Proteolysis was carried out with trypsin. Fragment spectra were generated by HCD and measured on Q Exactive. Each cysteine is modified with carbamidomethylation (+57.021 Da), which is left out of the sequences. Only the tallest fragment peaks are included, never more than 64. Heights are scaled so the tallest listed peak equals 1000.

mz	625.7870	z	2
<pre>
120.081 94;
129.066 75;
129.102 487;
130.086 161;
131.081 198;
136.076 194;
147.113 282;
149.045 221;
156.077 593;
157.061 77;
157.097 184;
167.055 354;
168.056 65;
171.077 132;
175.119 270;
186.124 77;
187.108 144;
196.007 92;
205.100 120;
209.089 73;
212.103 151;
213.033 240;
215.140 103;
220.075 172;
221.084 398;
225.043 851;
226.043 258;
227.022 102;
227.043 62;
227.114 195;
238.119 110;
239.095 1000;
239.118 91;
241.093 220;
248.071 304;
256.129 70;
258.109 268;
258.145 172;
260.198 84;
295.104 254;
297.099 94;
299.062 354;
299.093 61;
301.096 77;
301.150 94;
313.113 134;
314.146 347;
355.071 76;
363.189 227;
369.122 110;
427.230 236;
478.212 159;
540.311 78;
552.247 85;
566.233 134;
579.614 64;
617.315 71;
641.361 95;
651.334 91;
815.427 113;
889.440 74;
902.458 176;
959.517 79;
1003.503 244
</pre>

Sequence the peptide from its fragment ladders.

A precursor at m/z 625.7870 with charge 2+ means a neutral mass of 1249.559 Da.

y ions read from the C-terminal end; the starting point is water plus a proton (19.018):
y1 156.077: +137.059 = H
y2 227.114: +71.037 = A
y3 314.146: +87.032 = S
y4 427.230: +113.084 = L/I
y5 540.311: +113.081 = L/I
y6 641.361: +101.050 = T
y8 815.427: +174.066 = a mass that would fit S + S
y9 902.458: +87.031 = S
y10 1003.503: +101.045 = T
Gap from the last y ion to MH+: 247.06 = a gap that fits C(+57.02) + S (order open)

Reading, N- to C-terminus: [gap 247.06]TS[gap 174.066]TLLSAH (unresolved stretches are given as masses). Leu and Ile weigh the same, so both are written L.

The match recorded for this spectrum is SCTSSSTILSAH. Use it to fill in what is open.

SC[+57.0215] weighs 247.063, for the gap of 247.06.
SS weighs 174.064, for the gap of 174.066.
Its calculated mass is 1249.561 Da, and the precursor gives 1249.559.

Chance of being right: 0.99
Explained peaks:
* 156.077 = y1 +H
* 227.114 = y2 +A
* 314.146 = y3 +S
* 427.230 = y4 +L
* 540.311 = y5 +I
* 641.361 = y6 +T
* 815.427 = y8 +SS
* 902.458 = y9 +S
* 1003.503 = y10 +T
* 248.071 = b2 +SC
* 220.075 = a2